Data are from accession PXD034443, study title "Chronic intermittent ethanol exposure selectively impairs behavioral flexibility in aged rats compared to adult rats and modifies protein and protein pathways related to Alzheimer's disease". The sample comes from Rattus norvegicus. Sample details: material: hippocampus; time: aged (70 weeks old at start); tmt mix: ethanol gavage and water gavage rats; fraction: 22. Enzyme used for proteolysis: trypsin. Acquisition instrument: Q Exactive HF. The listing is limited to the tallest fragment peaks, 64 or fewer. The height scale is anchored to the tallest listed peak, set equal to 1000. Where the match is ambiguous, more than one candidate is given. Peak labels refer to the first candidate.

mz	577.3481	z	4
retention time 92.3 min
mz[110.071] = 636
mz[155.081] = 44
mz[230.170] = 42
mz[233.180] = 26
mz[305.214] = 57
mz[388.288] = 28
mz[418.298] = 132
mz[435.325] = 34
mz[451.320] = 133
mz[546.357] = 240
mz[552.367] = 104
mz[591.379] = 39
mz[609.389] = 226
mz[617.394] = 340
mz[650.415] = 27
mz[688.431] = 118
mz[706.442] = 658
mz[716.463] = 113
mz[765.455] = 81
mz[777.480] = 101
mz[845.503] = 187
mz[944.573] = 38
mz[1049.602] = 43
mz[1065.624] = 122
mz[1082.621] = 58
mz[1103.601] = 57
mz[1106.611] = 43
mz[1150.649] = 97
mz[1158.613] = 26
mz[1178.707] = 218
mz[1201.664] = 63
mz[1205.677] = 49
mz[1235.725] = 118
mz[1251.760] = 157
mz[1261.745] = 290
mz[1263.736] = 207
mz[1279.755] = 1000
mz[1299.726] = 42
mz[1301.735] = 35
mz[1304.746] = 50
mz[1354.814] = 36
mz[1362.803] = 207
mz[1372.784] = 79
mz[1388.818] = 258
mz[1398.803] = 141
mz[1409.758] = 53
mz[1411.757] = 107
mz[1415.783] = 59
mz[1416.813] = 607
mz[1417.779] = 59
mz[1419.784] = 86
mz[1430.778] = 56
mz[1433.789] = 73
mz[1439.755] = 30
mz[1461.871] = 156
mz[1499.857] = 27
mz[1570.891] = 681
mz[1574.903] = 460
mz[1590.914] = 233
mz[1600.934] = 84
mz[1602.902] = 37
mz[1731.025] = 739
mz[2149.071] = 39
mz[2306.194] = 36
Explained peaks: none made
Peptide call: unidentified